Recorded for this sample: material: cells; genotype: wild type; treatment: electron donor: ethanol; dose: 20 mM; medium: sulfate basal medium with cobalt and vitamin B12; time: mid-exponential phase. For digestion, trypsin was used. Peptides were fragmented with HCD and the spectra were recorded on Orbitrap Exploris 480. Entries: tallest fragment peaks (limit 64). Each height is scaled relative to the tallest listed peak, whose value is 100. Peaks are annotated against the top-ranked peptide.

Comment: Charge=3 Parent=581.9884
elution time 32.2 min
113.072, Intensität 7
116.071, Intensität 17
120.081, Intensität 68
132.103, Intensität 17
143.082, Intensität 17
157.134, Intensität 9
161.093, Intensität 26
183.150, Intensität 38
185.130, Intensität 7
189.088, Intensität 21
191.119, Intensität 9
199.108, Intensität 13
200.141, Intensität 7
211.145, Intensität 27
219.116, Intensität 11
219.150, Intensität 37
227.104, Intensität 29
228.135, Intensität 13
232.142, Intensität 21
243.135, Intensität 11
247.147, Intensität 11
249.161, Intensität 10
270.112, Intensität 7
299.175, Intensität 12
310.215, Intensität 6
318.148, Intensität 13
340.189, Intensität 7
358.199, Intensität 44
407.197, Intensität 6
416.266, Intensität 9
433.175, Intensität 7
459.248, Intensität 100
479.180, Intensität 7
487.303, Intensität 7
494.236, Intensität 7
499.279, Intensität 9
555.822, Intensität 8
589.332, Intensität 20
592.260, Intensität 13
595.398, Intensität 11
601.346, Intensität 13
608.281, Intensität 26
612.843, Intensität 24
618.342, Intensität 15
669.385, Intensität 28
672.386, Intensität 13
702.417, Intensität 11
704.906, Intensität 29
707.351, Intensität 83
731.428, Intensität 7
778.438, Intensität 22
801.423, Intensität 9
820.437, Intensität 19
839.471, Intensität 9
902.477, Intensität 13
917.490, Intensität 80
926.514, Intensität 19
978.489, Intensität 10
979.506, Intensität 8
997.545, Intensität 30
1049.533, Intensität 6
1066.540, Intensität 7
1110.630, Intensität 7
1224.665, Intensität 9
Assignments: 589.332: y7; 702.417: y8 +L; 839.471: y9 +H; 926.514: y10 +S; 997.545: y11 +A; 499.279: y11^2; 1110.630: y12 +I; 555.822: y12^2; 1224.665: y13 +N; 612.843: y13^2; 669.385: y14^2 +I; 704.906: y15^2 +A; 778.438: y16^2 +F; 189.088: b2 +ST; 407.197: b4 +FA; 200.141: y2-H2O; 820.437: y17-NH3^2; 318.148: b3-H2O; 801.423: b8-NH3; 161.093: a2; 228.135: int(LGG); 299.175: int(AIN); 120.081: imm(F)
Peptide candidates: {"STFAINIASHLGSLGGAK": "high, 99%"}
Modifications: none; Monoisotopic mass: 1742.9315 Da; Intensity explained: 34%; Bonds covered: 10 of 17; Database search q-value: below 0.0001; Protein match: CobQ/CobB/MinD/ParA nucleotide binding domain-containing protein (C3Y92_20610, A0A4P6HQS3); Precursor neutral mass: 1742.943 Da
Further peaks fit a co-eluting peptide: GMDQAVAAVTEANALAGR, 3+, precursor 582.30. Ions: 232.142: y2; 416.266: y4; 487.303: y5; 601.346: y6; 672.386: y7; 902.477: y9